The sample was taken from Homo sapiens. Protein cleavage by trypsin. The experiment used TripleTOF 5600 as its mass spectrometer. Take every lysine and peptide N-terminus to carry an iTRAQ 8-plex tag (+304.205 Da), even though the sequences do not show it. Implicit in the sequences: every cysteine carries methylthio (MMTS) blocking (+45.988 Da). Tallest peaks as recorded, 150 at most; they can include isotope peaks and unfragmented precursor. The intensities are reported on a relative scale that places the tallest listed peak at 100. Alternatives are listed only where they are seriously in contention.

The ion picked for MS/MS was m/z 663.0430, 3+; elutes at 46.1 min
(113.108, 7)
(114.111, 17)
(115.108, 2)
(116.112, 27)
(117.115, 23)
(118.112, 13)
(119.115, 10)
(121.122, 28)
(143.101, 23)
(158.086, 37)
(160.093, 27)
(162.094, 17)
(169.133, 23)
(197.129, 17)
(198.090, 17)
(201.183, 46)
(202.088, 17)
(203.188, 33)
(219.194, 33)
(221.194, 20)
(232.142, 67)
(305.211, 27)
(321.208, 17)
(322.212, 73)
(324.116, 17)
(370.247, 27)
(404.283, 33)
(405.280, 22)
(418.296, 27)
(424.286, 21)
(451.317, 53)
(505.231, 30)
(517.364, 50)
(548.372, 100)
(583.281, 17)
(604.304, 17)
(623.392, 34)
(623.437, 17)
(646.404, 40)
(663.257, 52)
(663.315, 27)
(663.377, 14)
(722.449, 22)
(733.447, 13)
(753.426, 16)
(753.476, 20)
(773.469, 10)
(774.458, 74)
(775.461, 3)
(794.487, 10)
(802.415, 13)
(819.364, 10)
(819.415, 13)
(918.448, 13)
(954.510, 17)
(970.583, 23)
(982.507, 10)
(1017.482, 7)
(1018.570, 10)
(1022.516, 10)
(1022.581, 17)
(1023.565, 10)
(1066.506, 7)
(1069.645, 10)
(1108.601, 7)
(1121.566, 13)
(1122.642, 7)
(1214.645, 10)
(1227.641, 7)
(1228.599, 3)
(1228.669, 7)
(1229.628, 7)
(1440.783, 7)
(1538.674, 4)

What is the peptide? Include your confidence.
VLEQPVVVQSVGTDGR (confidence 99%)

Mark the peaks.
reporter at 113.11 | reporter at 114.11 | reporter at 115.11 | reporter at 116.11 | reporter at 117.12 | reporter at 118.11 | reporter at 119.12 | reporter at 121.12 | y2 at 232.14 | tag ion at 305.21 | b1 at 404.28 | y5 at 505.23 | b2 at 517.36 | y6 at 604.30 | b3 at 646.40 | b4 at 774.46 | b4 M+1 at 775.46 | y9 at 918.45 | b6 at 970.58 | b7 at 1069.65

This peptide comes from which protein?
Large ribosomal subunit protein mL37 (MRPL37, Q9BZE1), residues 335 to 350.

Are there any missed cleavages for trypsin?
There are none.